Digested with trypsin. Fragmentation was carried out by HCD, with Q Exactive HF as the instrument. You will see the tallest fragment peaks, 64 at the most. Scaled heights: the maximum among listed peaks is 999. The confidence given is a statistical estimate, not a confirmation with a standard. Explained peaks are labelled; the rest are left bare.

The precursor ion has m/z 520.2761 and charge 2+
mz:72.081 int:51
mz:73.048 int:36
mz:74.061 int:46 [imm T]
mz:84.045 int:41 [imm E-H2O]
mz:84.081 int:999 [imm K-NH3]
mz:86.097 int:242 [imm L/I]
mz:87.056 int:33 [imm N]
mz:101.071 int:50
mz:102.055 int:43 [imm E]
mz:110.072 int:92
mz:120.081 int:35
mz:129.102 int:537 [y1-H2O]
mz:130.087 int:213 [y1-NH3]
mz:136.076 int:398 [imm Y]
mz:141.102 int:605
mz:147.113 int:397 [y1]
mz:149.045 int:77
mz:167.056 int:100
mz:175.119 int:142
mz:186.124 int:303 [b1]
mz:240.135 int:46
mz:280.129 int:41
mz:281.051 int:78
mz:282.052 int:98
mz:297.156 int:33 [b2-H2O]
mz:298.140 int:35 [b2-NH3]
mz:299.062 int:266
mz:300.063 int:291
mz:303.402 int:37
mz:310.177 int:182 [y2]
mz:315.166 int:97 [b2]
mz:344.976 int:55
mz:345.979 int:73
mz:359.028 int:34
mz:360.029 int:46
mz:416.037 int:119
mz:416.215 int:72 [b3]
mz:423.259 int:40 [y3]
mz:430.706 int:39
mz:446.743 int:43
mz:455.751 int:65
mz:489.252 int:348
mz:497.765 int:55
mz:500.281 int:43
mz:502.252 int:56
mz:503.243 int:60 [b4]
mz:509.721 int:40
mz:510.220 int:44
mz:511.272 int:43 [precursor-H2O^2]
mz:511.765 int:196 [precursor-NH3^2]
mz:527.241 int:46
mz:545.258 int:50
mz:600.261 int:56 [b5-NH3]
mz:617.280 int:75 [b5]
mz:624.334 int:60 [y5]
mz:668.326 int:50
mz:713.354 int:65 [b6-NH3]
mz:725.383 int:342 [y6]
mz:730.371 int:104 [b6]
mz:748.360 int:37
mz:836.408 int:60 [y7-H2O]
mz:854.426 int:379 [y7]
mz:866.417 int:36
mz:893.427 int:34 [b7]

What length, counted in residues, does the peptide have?
It contains 8 residues.

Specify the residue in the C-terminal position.
Lysine (K)

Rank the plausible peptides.
(cam)-KETSNLYK
Certainty: 90%

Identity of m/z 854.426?
The m/z 854.426 peak is y7, meaning the last 7 residues (ETSNLYK), charge 1+.

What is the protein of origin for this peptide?
Protein NipSnap homolog 1 (NIPSNAP1, Q9BPW8), residues 66 to 73; the same sequence is also encoded elsewhere (other genes: 1).

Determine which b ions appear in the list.
b1, b2, b3, b4, b5, b6 and b7.